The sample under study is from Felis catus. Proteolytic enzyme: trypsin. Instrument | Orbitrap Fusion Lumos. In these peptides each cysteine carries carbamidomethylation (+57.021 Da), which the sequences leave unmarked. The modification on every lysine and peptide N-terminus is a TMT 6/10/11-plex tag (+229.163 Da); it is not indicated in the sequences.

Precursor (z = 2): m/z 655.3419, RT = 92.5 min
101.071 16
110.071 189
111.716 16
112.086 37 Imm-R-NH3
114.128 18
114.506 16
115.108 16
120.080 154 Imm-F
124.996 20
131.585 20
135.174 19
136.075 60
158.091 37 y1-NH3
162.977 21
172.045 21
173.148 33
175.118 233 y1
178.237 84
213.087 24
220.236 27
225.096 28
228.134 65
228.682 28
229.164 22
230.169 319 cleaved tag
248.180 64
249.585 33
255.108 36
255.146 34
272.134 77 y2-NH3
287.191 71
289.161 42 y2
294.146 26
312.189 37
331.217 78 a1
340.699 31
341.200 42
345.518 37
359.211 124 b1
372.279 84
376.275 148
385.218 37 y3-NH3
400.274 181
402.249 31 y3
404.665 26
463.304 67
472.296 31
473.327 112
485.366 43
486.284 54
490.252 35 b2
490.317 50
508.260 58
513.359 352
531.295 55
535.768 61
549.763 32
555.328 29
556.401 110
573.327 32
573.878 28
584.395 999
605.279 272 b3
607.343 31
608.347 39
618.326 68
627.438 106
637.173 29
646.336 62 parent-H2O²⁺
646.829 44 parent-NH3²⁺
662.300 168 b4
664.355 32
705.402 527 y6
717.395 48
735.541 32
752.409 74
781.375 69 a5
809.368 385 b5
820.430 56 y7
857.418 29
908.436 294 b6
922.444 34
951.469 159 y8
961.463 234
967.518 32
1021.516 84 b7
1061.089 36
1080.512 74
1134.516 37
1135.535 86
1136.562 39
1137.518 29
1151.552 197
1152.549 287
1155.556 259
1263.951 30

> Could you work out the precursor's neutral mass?
Mass (neutral) 1308.669 Da, computed as (m/z − 1.00728) × 2.

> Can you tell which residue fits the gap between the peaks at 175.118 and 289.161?
The residue matching the gap of 114.043 is asparagine (N), residue mass 114.043.

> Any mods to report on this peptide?
Modifications to report: none.

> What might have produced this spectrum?
EMDGFVLNR
Reliability: very strong, 99%